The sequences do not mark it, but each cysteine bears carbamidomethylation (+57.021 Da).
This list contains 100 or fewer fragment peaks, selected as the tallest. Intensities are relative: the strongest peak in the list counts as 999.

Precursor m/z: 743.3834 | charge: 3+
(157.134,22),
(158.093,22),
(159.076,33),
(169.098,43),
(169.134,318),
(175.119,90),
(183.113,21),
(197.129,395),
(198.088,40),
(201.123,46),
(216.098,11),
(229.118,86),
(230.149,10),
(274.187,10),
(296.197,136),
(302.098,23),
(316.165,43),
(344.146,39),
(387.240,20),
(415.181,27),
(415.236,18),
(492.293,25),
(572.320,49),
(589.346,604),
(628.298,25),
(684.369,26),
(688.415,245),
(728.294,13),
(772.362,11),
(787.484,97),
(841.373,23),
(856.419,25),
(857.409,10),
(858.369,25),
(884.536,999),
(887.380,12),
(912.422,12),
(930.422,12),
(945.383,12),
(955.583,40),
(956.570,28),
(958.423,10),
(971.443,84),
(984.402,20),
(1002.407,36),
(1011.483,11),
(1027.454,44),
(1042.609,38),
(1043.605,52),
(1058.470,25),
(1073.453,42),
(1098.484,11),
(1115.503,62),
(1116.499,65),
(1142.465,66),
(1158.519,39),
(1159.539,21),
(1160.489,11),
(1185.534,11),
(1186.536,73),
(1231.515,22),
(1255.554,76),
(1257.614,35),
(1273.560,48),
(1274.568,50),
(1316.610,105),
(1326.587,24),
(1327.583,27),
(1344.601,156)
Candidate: IDDALRGDDSGASAPVVPAFVR (confident, 99%)
Molecular formula: C96H154N28O33; Theoretical neutral mass: 2227.1233 Da; Error: +2.3 ppm; Bond coverage: 17 of 21; Neutral mass: 2227.128 Da; Order not shown by the fragments: I1-D2, L5-R6, G7-D8, A19-F20
Assigned peaks: y1 (175.119), y2 (274.187), y4 (492.293), y5 (589.346), y6 (688.415), y7 (787.484), y8 (884.536), y10 (1042.609), b2 (229.118), b3 (344.146), b4 (415.181), b6 (684.369), b8 (856.419), b9 (971.443), b10 (1058.470), b11 (1115.503), b12 (1186.536), b13 (1273.560), b14 (1344.601), y1-NH3 (158.093), y5-NH3 (572.320), b13-H2O (1255.554), b14-H2O (1326.587), b14-NH3 (1327.583), a2 (201.123), a14 (1316.610), int AS (159.076), int AP (169.098), int PV-CO (169.134), int PV (197.129), int SGA-H2O (198.088), int SGA (216.098), int PVV (296.197), int DDA (302.098), int PAF (316.165), int VPAF (415.236), b11 isotope (1116.499), b13 isotope (1274.568)

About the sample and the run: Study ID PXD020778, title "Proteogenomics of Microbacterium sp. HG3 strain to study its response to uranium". Sample species: Microbacterium sp. Experimental condition: strain: HG3. Protein cleavage by trypsin. Mass spectrometer used: Q Exactive HF.